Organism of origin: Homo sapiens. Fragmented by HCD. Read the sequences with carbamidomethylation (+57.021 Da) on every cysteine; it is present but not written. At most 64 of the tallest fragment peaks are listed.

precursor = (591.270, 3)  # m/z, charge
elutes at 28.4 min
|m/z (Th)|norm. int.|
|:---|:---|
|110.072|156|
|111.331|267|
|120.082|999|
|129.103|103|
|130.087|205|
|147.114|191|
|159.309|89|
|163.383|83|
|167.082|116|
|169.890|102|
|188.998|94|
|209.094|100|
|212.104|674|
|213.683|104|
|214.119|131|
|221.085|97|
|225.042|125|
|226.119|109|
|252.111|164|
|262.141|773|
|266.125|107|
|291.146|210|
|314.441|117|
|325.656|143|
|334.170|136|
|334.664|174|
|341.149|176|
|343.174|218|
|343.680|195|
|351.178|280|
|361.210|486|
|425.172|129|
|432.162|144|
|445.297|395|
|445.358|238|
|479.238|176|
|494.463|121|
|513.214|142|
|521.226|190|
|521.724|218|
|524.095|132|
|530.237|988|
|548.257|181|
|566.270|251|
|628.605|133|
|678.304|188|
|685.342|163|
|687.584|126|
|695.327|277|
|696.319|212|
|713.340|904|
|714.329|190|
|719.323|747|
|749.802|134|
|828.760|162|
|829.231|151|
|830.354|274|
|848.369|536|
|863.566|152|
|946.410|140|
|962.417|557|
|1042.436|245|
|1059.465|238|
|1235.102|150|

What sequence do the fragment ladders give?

For precursor m/z 591.270 and charge 3+: neutral mass 1770.788 Da.

Stepping through the y ions from the C-terminus, beginning from water plus a proton (19.018):
y1 147.114: +128.096 = K
y2 262.141: +115.027 = D
y3 361.210: +99.069 = V
y ion 719.323: +358.113 = an unresolved gap
y ion 848.369: +129.046 = E
y ion 962.417: +114.048 = N
y ion 1059.465: +97.048 = P
Last y ion to MH+: 712.33 = an unresolved gap

b series read N-terminus first; origin at a proton (1.007):
b2 214.119: +213.112 = a gap, perhaps G + R, or N + V
b3 351.178: +137.059 = H
b4 479.238: +128.060 = Q
b5 566.270: +87.032 = S
b6 713.340: +147.070 = F

Together the steps give <213.112>HQSFPNE<358.113>VDK, with each open stretch written as its mass.

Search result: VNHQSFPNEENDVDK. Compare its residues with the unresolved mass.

213.112 = VN (calculated 213.111)
358.113 = END (calculated 358.112)
Calculated mass 1770.781 Da; observed 1770.788 Da.

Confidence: 0.99
Ions assigned:
| m/z | ion |
|---|---|
| 110.072 | H immonium |
| 120.082 | F immonium |
| 129.103 | y1-H2O |
| 130.087 | y1-NH3 |
| 147.114 | y1 |
| 212.104 | int(PN) |
| 214.119 | b2 |
| 252.111 | int(NH) |
| 262.141 | y2 |
| 266.125 | int(HQ) |
| 341.149 | int(PNE) |
| 351.178 | b3 |
| 361.210 | y3 |
| 479.238 | b4 |
| 521.226 | y9-H2O++ |
| 521.724 | y9-NH3++ |
| 530.237 | y9++ |
| 548.257 | b5-H2O |
| 566.270 | b5 |
| 685.342 | a6 |
| 695.327 | b6-H2O |
| 696.319 | b6-NH3 |
| 713.340 | b6 |
| 719.323 | y6 |
| 830.354 | y7-H2O |
| 848.369 | y7 |
| 962.417 | y8 |
| 1042.436 | y9-NH3 |
| 1059.465 | y9 |